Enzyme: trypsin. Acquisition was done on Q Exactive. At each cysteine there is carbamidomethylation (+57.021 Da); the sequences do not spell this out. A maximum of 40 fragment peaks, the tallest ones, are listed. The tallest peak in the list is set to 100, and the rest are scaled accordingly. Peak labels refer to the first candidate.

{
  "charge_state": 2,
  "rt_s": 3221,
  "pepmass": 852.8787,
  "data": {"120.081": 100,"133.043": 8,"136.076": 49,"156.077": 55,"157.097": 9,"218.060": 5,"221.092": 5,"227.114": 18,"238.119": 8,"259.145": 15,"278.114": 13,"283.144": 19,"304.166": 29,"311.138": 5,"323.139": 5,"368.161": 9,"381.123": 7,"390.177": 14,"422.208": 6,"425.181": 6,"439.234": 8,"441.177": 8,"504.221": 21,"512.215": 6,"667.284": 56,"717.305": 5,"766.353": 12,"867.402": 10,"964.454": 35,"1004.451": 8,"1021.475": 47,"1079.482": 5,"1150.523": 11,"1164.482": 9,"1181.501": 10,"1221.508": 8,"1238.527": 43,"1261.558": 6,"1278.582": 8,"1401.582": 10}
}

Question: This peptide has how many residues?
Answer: 15 residues long.

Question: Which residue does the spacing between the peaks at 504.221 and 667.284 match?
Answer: The observed gap, 163.063, agrees with the residue mass of tyrosine (Y), 163.063.

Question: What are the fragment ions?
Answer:
imm(F)	120.081
imm(C(cam))	133.043
imm(Y)	136.076
y1	156.077
b2	157.097
GC internal	218.060
YG internal	221.092
y2	227.114
YN internal	278.114
FY-CO internal	283.144
b3	304.166
FY internal	311.138
GFY internal	368.161
YGC internal	381.123
y3	390.177
GFYG internal	425.181
YNY internal	441.177
y4	504.221
YNYA internal	512.215
y5	667.284
y6	766.353
y7	867.402
y8	964.454
y9-NH3	1004.451
y9	1021.475
y10-NH3	1164.482
y10	1181.501
y11-NH3	1221.508
y11	1238.527
y12	1401.582

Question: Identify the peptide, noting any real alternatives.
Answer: VGFYGCGPTVYNYAH
How sure: 99%

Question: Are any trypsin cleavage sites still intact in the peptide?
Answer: It has none.

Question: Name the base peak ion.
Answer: The signal at m/z 120.081 corresponds to imm(F), namely the immonium ion of phenylalanine.

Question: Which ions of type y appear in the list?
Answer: y1, y2, y3, y4, y5, y6, y7, y8, y9, y10, y11 and y12.